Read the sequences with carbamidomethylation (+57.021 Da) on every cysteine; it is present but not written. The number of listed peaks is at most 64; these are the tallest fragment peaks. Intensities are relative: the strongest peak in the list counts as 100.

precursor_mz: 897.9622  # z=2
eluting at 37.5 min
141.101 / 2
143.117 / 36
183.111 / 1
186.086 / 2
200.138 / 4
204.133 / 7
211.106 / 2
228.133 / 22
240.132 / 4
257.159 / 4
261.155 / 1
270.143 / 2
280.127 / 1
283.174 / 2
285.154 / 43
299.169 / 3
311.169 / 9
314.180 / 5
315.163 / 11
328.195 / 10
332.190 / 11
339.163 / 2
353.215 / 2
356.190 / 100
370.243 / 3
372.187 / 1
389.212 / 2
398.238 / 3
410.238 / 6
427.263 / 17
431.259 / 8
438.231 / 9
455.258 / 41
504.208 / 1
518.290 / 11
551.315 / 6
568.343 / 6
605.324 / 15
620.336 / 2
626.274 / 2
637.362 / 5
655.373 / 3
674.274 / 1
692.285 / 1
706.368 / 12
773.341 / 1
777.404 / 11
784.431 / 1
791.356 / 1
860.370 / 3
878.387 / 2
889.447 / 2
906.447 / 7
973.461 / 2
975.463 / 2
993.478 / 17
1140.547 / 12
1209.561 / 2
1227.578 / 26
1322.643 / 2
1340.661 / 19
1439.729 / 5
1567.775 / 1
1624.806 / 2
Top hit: not identified
Precursor neutral mass: 1793.910 Da

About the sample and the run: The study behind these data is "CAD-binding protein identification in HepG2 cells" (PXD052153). Sample species: Homo sapiens. The sample: strain: HepG2; material: cell lysate; genotype: stable expression of FLAG-tagged CAD; treatment: pull-down with bait FLAG-CAD; extract: anti-FLAG M2 affinity purification, on-bead tryptic digest. The proteins were cleaved with trypsin. Tandem mass spectra were obtained on Q Exactive by means of HCD fragmentation.